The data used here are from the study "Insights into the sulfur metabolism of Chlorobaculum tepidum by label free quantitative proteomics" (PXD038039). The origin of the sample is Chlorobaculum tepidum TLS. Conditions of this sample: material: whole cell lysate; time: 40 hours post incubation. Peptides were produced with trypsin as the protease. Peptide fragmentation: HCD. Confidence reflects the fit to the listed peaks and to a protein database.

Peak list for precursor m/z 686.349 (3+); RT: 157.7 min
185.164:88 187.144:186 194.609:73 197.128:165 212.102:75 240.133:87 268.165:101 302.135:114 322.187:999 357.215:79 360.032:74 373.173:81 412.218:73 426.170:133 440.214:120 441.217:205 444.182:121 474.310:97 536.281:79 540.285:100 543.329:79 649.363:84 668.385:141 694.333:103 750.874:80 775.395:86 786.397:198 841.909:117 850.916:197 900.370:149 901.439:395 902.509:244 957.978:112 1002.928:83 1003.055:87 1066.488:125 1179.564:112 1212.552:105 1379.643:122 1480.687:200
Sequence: AAITEALAYNDGPVLVDFR plus a sodium ion in place of a proton (+21.982 Da), site not determined
How sure: highly likely
Next best: -
Protein: Acetolactate synthase (ilvB, Q8KER5)
Position in protein: 524-542
Neutral mass: 2056.025 Da
Assigned peaks: {"y2+ +FR": 322.187, "y4+ +VD": 536.281, "y5+ +L": 649.363, "y8+ +GPV": 902.509, "y12++": 694.333, "y13++ +L": 750.874, "y14++ +A": 786.397, "y15++ +E": 850.916, "y16++ +T": 901.439, "y17++ +I": 957.978, "b4+": 357.215, "b12+": 1212.552, "y15-H2O++": 841.909, "int. PV": 197.128, "int. TEA": 302.135}